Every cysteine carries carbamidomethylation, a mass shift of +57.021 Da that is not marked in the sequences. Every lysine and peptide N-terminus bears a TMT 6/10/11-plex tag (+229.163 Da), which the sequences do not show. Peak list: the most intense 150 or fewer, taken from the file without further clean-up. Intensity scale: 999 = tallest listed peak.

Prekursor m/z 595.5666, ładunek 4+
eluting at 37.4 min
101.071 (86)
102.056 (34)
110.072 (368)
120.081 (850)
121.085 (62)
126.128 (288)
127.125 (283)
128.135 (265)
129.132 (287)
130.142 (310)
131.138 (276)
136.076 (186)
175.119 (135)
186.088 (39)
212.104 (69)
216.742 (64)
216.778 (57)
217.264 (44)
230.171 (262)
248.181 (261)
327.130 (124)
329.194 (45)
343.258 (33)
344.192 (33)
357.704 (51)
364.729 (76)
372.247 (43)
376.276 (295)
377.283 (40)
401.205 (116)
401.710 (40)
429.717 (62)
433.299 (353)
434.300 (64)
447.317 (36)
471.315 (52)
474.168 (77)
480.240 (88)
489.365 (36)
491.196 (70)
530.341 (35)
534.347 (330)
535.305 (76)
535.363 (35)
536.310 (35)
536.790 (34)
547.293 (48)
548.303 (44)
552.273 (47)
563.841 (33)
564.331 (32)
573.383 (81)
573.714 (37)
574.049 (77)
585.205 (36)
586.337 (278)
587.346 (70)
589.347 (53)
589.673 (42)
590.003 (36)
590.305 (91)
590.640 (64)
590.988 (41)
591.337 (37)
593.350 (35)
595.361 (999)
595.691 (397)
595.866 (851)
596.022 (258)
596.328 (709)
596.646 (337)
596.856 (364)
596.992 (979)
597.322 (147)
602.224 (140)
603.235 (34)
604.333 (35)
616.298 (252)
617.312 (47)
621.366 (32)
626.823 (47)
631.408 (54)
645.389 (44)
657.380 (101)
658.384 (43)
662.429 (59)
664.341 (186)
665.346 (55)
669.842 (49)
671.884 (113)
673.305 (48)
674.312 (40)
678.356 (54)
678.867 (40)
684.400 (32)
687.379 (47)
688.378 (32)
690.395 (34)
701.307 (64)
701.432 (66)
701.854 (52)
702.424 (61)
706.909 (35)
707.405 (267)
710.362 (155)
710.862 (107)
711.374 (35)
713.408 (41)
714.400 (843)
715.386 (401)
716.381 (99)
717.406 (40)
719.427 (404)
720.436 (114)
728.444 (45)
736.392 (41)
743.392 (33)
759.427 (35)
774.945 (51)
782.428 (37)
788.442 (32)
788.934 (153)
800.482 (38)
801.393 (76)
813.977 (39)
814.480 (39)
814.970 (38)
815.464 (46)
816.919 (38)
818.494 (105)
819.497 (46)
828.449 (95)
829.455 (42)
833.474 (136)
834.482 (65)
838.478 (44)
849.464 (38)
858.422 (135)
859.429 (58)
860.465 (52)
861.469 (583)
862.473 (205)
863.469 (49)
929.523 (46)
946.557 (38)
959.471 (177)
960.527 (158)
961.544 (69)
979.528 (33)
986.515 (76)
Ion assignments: 101.071 -> immonium Q; 120.081 -> immonium F; 121.085 -> immonium F isotope; 126.128 -> reporter ion; 127.125 -> reporter ion; 128.135 -> reporter ion; 129.132 -> reporter ion; 130.142 -> reporter ion; 131.138 -> reporter ion; 186.088 -> internal GQ; 212.104 -> internal PN; 230.171 -> cleaved tag; 327.130 -> internal PND; 372.247 -> b2+; 376.276 -> y1+; 377.283 -> y1+ isotope; 433.299 -> y2+; 434.300 -> y2+ isotope; 471.315 -> b3+; 474.168 -> internal PNDM(ox); 534.347 -> y3+; 547.293 -> y8++; 586.337 -> b4+; 587.346 -> b4+ isotope; 602.224 -> internal PNDM(ox)Q; 657.380 -> b5+; 658.384 -> b5+ isotope; 701.854 -> y11-NH3++; 710.362 -> y11++; 710.862 -> y11++ isotope; 714.400 -> b6+; 719.427 -> y5+; 720.436 -> y5+ isotope; 800.482 -> y6-H2O+; 818.494 -> y6+; 819.497 -> y6+ isotope; 833.474 -> a7+; 834.482 -> a7+ isotope; 861.469 -> b7+; 862.473 -> b7+ isotope; 863.469 -> b7+ 2nd isotope; 929.523 -> y7-NH3+; 946.557 -> y7+; 960.527 -> b8+
Match: AAVDAGFVPNDM(ox)QVGQTGK
Confidence: almost certain
Could also be: n/a
PTMs: oxidation on M12
Monoisotopic mass: 2378.2306 Da
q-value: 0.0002
Observed mass: 2378.237 Da

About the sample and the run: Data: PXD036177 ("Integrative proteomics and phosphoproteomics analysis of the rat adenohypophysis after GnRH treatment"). The analysed material came from Rattus norvegicus. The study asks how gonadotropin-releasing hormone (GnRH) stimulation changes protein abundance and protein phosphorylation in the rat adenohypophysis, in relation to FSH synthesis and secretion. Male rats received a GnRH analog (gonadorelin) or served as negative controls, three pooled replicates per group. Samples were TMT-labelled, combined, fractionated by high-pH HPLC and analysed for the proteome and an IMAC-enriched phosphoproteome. Recorded for this sample: material: adenohypophysis; multiplexed conditions: negative control and GnRH (gonadorelin) treated. Digestion was done with trypsin. These are HCD spectra acquired on Q Exactive HF.